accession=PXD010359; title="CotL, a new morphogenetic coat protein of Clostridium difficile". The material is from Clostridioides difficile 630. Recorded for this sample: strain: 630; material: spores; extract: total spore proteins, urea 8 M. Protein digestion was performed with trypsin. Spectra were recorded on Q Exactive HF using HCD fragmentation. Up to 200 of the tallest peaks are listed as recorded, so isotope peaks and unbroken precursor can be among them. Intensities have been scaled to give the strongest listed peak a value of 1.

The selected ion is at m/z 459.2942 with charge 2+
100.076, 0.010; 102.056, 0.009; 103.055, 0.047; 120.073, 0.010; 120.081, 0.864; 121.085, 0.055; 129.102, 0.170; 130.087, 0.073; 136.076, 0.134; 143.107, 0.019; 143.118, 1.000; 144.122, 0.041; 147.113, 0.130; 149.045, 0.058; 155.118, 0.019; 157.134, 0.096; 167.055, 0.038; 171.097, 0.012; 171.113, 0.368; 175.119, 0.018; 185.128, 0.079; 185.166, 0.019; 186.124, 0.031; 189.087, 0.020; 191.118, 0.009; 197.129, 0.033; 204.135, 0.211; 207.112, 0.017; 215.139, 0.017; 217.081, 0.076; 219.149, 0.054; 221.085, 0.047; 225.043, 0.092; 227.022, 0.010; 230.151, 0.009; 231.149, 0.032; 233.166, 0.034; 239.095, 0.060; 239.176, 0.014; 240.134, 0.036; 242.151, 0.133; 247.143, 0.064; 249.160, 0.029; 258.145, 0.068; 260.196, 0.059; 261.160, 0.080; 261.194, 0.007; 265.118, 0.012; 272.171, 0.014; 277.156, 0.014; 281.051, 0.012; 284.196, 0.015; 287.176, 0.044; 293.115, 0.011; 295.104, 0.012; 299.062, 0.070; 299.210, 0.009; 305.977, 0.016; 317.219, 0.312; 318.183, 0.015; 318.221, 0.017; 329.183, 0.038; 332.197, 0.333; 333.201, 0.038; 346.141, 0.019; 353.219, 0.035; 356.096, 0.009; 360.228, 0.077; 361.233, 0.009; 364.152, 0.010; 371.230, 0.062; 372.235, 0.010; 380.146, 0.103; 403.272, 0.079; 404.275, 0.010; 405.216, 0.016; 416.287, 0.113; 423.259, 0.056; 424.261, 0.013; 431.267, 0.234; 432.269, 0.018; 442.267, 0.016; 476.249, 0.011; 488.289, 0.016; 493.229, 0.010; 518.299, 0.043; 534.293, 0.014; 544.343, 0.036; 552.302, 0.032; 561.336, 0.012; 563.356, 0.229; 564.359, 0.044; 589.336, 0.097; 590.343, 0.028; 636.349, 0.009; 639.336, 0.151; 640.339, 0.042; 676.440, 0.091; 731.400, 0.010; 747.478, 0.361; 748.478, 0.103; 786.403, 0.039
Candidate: AVALFVIGK - secure, 99%
Mods: none
Molecular formula: C45H76N10O10
Calculated monoisotopic mass: 916.5746 Da
Precursor error: -0.8 ppm
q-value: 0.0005
Protein match: M18 family aminopeptidase (CD630_10720, Q18AS5)
Protein positions: 82-90
Protein's organism: Clostridioides difficile
Precursor neutral mass: 916.574 Da
Order not fixed by the main ion series: A1-V2
What each peak is: imm F (120.081); imm F M+1 (121.085); y1-H2O (129.102); y1-NH3 (130.087); a2 (143.118); a2 M+1 (144.122); y1 (147.113); int(AL-CO) (157.134); b2 (171.113); int(AL) (185.128); y2-H2O (186.124); y2 (204.135); int(FV-CO) (219.149); int(LF-CO) (233.166); b3 (242.151); int(FV) (247.143); int(LF) (261.160); int(VAL) (284.196); y3-H2O (299.210); y3 (317.219); y3 M+1 (318.221); int(ALF) (332.197); int(ALF) M+1 (333.201); int(LFV) (360.228); int(LFV) M+1 (361.233); y4 (416.287); int(VALF) (431.267); int(VALF) M+1 (432.269); y5 (563.356); y5 M+1 (564.359); y6 (676.440); y7 (747.478); y7 M+1 (748.478)